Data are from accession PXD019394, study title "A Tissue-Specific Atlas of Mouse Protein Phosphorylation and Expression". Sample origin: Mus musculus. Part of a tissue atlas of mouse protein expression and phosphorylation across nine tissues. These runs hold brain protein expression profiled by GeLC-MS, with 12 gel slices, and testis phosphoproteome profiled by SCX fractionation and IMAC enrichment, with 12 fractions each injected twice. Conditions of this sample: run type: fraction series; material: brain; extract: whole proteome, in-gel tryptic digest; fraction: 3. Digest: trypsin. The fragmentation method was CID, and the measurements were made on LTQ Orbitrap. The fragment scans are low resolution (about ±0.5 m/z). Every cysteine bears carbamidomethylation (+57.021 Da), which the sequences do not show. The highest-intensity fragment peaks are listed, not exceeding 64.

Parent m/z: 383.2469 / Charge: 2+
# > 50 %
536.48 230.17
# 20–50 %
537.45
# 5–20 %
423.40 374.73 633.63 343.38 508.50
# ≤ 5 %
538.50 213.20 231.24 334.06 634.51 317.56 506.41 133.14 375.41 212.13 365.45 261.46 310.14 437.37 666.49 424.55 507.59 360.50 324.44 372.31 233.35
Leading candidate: VPLLLPN (prob. 99%)
Elemental formula: C37H64N8O9; Explained intensity: 84%; Cleavages seen: 3 of 6; From protein: Reticulon-4 (Rtn4, Q99P72); Position in protein: 918-924; Precursor neutral mass: 764.479 Da; Termini: one end was not made by the enzyme; Order not shown by the fragments: V1-L4
Labelled peaks: {"133.14": "y1", "230.17": "y2", "343.38": "y3", "423.40": "b4", "536.48": "b5", "633.63": "b6", "212.13": "y2-H2O", "213.20": "y2-NH3", "508.50": "a5", "424.55": "b4 iso1", "537.45": "b5 iso1", "634.51": "b6 iso1"}